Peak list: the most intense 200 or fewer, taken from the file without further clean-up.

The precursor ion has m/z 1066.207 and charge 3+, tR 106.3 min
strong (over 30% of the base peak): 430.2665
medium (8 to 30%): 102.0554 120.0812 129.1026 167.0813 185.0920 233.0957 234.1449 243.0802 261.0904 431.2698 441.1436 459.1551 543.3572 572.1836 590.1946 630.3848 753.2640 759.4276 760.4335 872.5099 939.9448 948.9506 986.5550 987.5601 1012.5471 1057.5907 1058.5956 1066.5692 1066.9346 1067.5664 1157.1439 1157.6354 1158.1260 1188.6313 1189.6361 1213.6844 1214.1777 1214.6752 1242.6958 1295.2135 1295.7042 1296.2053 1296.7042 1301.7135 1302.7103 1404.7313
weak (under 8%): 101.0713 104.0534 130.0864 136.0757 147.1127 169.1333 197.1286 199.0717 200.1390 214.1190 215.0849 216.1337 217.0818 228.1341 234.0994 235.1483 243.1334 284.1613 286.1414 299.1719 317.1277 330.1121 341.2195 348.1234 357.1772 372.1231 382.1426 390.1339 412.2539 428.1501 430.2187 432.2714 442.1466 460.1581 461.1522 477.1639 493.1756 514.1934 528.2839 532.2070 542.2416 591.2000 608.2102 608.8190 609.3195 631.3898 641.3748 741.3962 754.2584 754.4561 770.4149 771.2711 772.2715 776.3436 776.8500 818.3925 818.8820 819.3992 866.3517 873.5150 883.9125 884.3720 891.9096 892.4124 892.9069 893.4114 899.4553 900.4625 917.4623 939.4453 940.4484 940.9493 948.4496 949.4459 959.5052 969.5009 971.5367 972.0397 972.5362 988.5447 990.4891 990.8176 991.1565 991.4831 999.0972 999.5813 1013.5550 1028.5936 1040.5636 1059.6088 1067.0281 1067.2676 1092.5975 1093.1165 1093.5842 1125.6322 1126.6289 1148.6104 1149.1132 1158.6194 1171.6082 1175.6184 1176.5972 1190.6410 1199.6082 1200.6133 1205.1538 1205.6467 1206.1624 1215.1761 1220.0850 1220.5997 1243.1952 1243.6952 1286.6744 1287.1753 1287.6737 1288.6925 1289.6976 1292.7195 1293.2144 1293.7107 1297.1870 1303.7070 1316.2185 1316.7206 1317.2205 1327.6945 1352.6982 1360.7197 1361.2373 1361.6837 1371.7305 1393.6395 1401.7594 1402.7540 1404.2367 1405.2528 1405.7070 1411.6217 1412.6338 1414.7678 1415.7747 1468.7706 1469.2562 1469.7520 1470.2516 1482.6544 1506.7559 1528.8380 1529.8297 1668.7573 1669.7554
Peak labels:
  147.1127 y1+
  234.1449 y2+
  430.2665 y4+
  543.3572 y5+
  630.3848 y6+
  759.4276 y7+
  872.5099 y8+
  986.5550 y9+
  1057.5907 y10+
  1188.6313 y11+
  1301.7135 y12+
  1528.8380 y14+
  971.5367 y18++
  1092.5975 y20++
  1157.1439 y21++
  1213.6844 y22++
  1295.2135 y23++
  1360.7197 y24++
  1404.2367 y25++
  1468.7706 y26++
  261.0904 b2+
  390.1339 b3+
  477.1639 b4+
  608.2102 b5+
  771.2711 b6+
  1411.6217 b11+
  1482.6544 b12+
  1668.7573 b14+
  891.9096 b15++
  948.4496 b16++
  129.1026 y1-H2O+
  130.0864 y1-NH3+
  216.1337 y2-H2O+
  412.2539 y4-H2O+
  1040.5636 y10-NH3+
  1171.6082 y11-NH3+
  1148.6104 y21-NH3++
  1205.1538 y22-NH3++
  1286.6744 y23-NH3++
  243.0802 b2-H2O+
  372.1231 b3-H2O+
  459.1551 b4-H2O+
  590.1946 b5-H2O+
  753.2640 b6-H2O+
  866.3517 b7-H2O+
  776.3436 b13-H2O++
  939.4453 b16-H2O++
  939.9448 b16-NH3++
  102.0554 a1+
  233.0957 a2+
  169.1333 internal PV-CO
  197.1286 internal PV
  199.0717 internal ES-H2O
  200.1390 internal NL-CO
  214.1190 internal VN
  217.0818 internal ES
  228.1341 internal NL
  243.1334 internal IE
  284.1613 internal PVS
  299.1719 internal ANL
  317.1277 internal MAN
  330.1121 internal MES-H2O
  341.2195 internal NLL
  348.1234 internal MES
  357.1772 internal NLE
  382.1426 internal SMY
  104.0534 immonium M
  136.0757 immonium Y
  234.0994 a2+ M+1
  235.1483 y2+ M+1
  431.2698 y4+ M+1
  432.2714 y4+ M+2
  460.1581 b4-H2O+ M+1
  591.2000 b5-H2O+ M+1
  631.3898 y6+ M+1
  760.4335 y7+ M+1
  772.2715 b6+ M+1
  776.8500 b13-H2O++ M+1
  873.5150 y8+ M+1
  892.4124 b15++ M+1
  892.9069 b15++ M+2
  893.4114 b15++ M+3
  940.4484 b16-NH3++ M+1
  940.9493 b16-NH3++ M+2
  948.9506 b16++ M+1
  949.4459 b16++ M+2
  972.0397 y18++ M+1
  972.5362 y18++ M+2
  987.5601 y9+ M+1
  1058.5956 y10+ M+1
  1149.1132 y21-NH3++ M+1
  1157.6354 y21++ M+1
  1189.6361 y11+ M+1
  1190.6410 y11+ M+2
  1205.6467 y22-NH3++ M+1
  1214.1777 y22++ M+1
  1214.6752 y22++ M+2
  1215.1761 y22++ M+3
  1287.1753 y23-NH3++ M+1
  1287.6737 y23-NH3++ M+2
  1295.7042 y23++ M+1
  1296.2053 y23++ M+2
  1296.7042 y23++ M+3
  1302.7103 y12+ M+1
  1303.7070 y12+ M+2
  1404.7313 y25++ M+1
  1412.6338 b11+ M+1
  1529.8297 y14+ M+1
  1669.7554 b14+ M+1
Ranked matches:
1. EMESMYIEELRASVNLLMANLESLPVSK	0.99
Matched intensity: 67%
Cleavages seen: 23 of 27
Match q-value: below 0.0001
Protein: Calcium-dependent secretion activator 2 (Cadps2, Q8BYR5)
Position in protein: 303-330
Residues the ladder does not order: E1-M2, E9-L10, S13-V14, P25-V26

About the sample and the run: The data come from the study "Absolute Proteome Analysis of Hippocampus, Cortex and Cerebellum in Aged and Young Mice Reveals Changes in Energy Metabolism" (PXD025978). The sample under study is from Mus musculus. Sample details: strain: C57BL/10J; extract: SDS lysate, MED FASP LysC and trypsin digest. Enzymatic digestion was performed using trypsin. Run on Q Exactive HF, fragmented with HCD.